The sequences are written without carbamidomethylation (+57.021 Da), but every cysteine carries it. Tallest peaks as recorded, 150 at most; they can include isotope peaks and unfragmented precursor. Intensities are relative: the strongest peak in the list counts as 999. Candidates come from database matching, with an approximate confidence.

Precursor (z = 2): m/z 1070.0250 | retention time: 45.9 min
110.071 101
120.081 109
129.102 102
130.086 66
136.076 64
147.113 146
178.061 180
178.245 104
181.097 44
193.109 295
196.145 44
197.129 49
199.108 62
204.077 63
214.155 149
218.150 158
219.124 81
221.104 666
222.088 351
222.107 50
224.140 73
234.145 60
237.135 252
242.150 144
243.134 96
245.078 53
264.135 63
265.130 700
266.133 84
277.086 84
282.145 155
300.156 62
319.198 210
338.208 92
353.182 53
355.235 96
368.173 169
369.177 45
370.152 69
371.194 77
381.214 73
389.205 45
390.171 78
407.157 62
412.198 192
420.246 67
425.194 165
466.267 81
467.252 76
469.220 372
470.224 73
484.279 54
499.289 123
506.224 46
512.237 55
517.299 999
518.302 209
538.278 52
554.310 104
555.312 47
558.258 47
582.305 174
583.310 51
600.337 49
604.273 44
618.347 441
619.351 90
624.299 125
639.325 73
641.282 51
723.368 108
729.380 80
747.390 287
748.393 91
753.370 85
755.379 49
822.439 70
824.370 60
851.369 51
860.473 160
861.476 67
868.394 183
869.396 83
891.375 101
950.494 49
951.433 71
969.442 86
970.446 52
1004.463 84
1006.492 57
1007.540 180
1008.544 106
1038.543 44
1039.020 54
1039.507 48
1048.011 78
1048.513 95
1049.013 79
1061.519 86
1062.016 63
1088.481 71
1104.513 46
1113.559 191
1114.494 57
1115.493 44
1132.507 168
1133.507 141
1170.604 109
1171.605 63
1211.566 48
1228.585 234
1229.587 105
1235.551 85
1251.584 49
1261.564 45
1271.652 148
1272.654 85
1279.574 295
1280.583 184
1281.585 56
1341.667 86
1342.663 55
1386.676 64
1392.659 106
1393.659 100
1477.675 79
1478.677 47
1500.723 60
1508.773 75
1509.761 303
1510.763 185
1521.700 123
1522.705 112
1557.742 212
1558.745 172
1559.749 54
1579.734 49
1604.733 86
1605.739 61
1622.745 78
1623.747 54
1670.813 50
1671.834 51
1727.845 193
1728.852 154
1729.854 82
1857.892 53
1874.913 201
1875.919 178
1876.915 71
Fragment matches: imm(H) 110.071, imm(F) 120.081, y1-H2O 129.102, y1-NH3 130.086, imm(Y) 136.076, y1 147.113, TP-H2O internal 181.097, TP internal 199.108, y2 218.150, a2 237.135, IE internal 243.134, b2 265.130, b2 13C 266.133, TPT-H2O internal 282.145, TPT internal 300.156, y3 319.198, PTTA internal 371.194, b3 412.198, y4 420.246, b4 469.220, b4 13C 470.224, y5-H2O 499.289, y5 517.299, y5 13C 518.302, a5 554.310, a5 13C 555.312, b5 582.305, b5 13C 583.310, y6-H2O 600.337, y6 618.347, y6 13C 619.351, b6 639.325, y7-H2O 729.380, y7 747.390, y7 13C 748.393, b7 753.370, b8-NH3 851.369, y8 860.473, y8 13C 861.476, b8 868.394, b8 13C 869.396, b9-H2O 951.433, b9 969.442, b9 13C 970.446, y18 2+ 1006.492, y9 1007.540, y9 13C 1008.544, precursor-NH3 2+ 1061.519, precursor-NH3 2+ 13C 1062.016, a10 1104.513, b10-H2O 1114.494, b10-H2O 13C 1115.493, b10 1132.507, b10 13C 1133.507, y10 1170.604, y10 13C 1171.605, a11 1251.584, b11-H2O 1261.564, y11 1271.652, y11 13C 1272.654, b11 1279.574, b11 13C 1280.583, b11 13C2 1281.585, y12 1386.676, b12 1392.659, b12 13C 1393.659, y13 1500.723, b13 1521.700, b13 13C 1522.705, y14 1557.742, y14 13C 1558.745, y14 13C2 1559.749, b14-H2O 1604.733, b14-H2O 13C 1605.739, b14 1622.745, b14 13C 1623.747, y15 1670.813, y16 1727.845, y16 13C 1728.852, y16 13C2 1729.854, y17-NH3 1857.892, y17 1874.913, y17 13C 1875.919, y17 13C2 1876.915
Possible sequences:
- (+26.02)-THFGLGNDTYFIETPTTAK (0.75)

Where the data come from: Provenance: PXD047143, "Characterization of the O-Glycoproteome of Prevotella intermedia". The sample was prepared from Prevotella intermedia ATCC 25611 = DSM 20706. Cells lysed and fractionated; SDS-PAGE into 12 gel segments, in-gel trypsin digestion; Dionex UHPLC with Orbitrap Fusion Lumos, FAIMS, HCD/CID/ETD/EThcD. Sample details: strain: ATCC 25611. Digestion of the proteins employed trypsin. Spectra were acquired on Orbitrap Fusion Lumos.